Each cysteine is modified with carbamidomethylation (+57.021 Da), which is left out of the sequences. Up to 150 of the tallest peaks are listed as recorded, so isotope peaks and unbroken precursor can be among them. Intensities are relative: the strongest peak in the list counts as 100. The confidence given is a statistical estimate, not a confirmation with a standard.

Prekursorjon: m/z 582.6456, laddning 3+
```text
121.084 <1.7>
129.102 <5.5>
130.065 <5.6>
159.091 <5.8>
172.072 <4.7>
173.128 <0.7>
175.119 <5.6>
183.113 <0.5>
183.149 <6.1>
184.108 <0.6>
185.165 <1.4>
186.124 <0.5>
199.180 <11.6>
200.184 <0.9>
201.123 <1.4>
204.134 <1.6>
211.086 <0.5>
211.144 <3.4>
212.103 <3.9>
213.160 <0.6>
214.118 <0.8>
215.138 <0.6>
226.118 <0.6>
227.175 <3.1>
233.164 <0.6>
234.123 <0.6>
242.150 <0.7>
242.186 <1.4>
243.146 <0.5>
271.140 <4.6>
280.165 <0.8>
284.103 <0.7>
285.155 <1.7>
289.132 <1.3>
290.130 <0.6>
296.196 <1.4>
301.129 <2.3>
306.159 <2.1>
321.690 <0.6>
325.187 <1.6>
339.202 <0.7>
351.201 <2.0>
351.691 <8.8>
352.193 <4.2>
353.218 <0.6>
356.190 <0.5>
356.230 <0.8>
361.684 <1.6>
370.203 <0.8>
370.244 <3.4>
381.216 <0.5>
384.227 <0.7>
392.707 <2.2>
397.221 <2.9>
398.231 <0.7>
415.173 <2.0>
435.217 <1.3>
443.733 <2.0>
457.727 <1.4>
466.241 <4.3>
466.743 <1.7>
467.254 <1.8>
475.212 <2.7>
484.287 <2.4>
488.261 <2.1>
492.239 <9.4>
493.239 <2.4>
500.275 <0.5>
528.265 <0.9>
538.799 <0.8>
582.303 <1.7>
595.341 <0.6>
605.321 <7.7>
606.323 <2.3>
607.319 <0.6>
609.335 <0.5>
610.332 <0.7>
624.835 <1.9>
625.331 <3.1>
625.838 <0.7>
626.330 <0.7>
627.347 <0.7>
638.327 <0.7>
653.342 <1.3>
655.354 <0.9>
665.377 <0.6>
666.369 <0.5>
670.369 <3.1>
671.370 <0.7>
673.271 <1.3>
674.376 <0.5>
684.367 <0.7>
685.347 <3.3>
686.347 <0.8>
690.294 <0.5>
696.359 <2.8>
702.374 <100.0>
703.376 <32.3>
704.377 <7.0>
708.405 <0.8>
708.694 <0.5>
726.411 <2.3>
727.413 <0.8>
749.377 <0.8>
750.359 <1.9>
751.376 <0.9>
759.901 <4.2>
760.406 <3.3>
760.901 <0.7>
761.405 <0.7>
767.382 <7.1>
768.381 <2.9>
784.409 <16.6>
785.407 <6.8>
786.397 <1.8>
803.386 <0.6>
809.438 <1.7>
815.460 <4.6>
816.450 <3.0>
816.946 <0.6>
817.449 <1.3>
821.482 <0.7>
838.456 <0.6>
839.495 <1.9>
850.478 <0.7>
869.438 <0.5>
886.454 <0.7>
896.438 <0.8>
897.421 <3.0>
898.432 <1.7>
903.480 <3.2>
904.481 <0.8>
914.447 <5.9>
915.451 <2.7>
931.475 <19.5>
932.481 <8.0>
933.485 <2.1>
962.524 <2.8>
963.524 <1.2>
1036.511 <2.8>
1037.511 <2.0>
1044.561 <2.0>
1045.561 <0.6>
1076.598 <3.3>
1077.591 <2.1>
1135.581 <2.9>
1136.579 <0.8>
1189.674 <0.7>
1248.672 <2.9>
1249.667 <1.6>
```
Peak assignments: 175.119: y1, 306.159: y2, 492.239: y3, 605.321: y4, 702.374: y5, 351.691: y5 2+, 815.460: y6, 962.524: y7, 242.186: b2, 370.244: b3, 484.287: b4, 670.369: b5, 784.409: b6, 392.707: b6 2+, 931.475: b7, 466.241: b7 2+, 1044.561: b8, 289.132: y2-NH3, 475.212: y3-NH3, 685.347: y5-NH3, 353.218: b3-NH3, 653.342: b5-NH3, 767.382: b6-NH3, 914.447: b7-NH3, 457.727: b7-NH3 2+, 903.480: a7, 183.149: LP-CO internal, 211.144: LP internal, 242.150: LQ internal, 301.129: NW internal, 356.190: LQN internal, 397.221: PLW internal, 415.173: NWN internal, 528.265: PLWM internal, 159.091: immonium W, 352.193: y5 2+ M+1, 466.743: b7 2+ M+1, 493.239: y3 M+1, 606.323: y4 M+1, 671.370: b5 M+1, 686.347: y5-NH3 M+1, 703.376: y5 M+1, 704.377: y5 M+2, 768.381: b6-NH3 M+1, 785.407: b6 M+1, 904.481: a7 M+1, 915.451: b7-NH3 M+1, 932.481: b7 M+1, 933.485: b7 M+2, 963.524: y7 M+1, 1045.561: b8 M+1
Peptide call: KLQNWNFLPLWMR
Confidence: firm, 99%
Elemental formula: C84H124N22O17S
Precursor mass error: -4.9 ppm
Matched intensity: 68%
Cleavages seen: 11 of 12
Residues whose order the peaks leave open: K1-L2

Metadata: Organism of origin: Homo sapiens. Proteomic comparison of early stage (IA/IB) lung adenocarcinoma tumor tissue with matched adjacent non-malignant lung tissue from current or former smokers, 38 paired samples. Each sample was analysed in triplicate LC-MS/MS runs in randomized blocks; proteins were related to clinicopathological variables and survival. Sample conditions: material: lung tissue; clinical group: lung adenocarcinoma tumor; method: nanoLC-MS/MS, Q Exactive Plus, data-dependent, label-free. The sample was digested using trypsin. Fragmentation by HCD.